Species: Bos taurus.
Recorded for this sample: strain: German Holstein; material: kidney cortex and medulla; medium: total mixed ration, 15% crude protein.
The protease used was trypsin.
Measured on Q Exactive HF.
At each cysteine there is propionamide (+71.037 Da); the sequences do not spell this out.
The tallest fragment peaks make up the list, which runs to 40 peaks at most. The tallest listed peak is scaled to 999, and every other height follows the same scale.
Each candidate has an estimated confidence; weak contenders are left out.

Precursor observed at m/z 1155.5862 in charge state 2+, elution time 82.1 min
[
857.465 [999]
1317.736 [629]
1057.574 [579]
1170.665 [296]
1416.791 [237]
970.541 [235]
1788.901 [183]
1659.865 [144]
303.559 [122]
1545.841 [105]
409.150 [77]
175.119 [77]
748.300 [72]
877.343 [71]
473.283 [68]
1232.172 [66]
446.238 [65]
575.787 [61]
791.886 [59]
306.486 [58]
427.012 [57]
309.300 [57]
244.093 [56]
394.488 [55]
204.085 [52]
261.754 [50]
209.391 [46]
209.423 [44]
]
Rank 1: GMYGIENEVFLSLPCILNAR, probability 0.99
Modifications: only the fixed ones; Formula: C103H164N26O30S2; Precursor mass error: +1.3 ppm; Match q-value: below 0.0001; From protein: L-lactate dehydrogenase B chain (LDHB, Q5E9B1); Species: Bos taurus
Ions assigned:
175.12 y1
244.09 int EN
409.15 b4
473.28 y4
748.30 b7-NH3
857.47 y7
877.34 b8-NH3
970.54 y8
1057.57 y9
1170.67 y10
1317.74 y11
1416.79 y12
1545.84 y13
1659.87 y14
1788.90 y15